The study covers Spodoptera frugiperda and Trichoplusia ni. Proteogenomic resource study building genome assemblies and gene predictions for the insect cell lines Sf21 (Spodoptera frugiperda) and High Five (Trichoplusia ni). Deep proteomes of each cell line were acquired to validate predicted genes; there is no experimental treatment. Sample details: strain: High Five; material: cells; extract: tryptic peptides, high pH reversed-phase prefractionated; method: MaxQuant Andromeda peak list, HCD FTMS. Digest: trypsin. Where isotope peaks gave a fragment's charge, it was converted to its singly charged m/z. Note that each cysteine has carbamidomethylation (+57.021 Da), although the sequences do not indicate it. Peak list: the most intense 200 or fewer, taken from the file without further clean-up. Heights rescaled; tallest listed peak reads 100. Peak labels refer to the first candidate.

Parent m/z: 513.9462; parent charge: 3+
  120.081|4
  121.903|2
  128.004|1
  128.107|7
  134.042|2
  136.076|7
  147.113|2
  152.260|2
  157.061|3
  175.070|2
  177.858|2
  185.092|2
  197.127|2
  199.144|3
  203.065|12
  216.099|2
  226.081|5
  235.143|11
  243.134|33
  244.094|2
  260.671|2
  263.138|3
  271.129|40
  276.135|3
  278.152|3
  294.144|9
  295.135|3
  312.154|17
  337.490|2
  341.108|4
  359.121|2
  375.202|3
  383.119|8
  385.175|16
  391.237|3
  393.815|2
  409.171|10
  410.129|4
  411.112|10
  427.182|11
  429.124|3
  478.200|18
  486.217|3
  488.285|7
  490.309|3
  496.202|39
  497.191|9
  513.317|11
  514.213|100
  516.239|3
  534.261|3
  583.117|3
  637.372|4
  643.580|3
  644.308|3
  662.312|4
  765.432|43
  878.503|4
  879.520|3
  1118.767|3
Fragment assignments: 120.081 immonium F, 136.076 immonium Y, 147.113 y1, 235.143 a2, 263.138 b2, 276.135 GAF internal, 278.152 y2, 375.202 GAFV internal, 391.237 y3, 490.309 y4, 516.239 b5-H2O, 534.261 b5, 637.372 y5, 644.308 b6-H2O, 662.312 b6, 765.432 y7, 878.503 y8
Peptide: VYSPSQIGAFVLMK (0.99)
Chemical formula: C72H114N16O19S
Precursor mass error: +0.1 ppm
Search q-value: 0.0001
Residues the ladder does not order: V1-Y2, S3-S5, G8-A9